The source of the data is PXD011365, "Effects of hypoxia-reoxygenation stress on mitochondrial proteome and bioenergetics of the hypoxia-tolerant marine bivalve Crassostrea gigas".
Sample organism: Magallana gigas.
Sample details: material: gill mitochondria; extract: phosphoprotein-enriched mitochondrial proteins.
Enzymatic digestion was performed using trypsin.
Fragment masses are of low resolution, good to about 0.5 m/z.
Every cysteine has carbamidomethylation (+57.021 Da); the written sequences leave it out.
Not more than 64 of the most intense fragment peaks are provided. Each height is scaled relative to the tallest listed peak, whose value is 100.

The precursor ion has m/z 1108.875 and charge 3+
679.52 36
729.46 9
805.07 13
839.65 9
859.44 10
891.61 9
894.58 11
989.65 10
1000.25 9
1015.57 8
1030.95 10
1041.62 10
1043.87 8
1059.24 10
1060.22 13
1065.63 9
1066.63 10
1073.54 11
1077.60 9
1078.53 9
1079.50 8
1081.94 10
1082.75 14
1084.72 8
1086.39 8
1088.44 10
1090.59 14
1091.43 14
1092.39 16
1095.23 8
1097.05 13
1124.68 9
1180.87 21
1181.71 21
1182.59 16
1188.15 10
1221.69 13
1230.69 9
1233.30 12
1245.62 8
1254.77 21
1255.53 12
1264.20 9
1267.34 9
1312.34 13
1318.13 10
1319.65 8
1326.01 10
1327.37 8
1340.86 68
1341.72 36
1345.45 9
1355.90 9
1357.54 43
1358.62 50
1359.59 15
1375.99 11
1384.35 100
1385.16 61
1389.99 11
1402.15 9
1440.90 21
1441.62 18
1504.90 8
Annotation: y24^2 = 1384.35 | y23^2 = 1340.86 | y11 = 1357.54 | y11^2 = 679.52 | y25^2 = 1440.90 | y21^2 = 1254.77 | y8 = 1092.39 | y18^2 = 1060.22 | y22^2 = 1312.34 | b15^2 = 805.07 | y15^2 = 894.58 | y19^2 = 1124.68 | b10 = 1077.60 | b23^2 = 1267.34
Best hit: LDSELSGDFLETVMALFVPPAHYDAWCIK (fairly confident)
PTMs: only the fixed ones
Chemical formula: C153H226N34O45S2
Calculated monoisotopic mass: 3323.5883 Da
Matched intensity: 37%
Bonds covered: 12 of 28
Order taken from the database: L1-E4, F9-L10, T12-M14, L16-V18, P19-A21, H22-Y23, D24-K29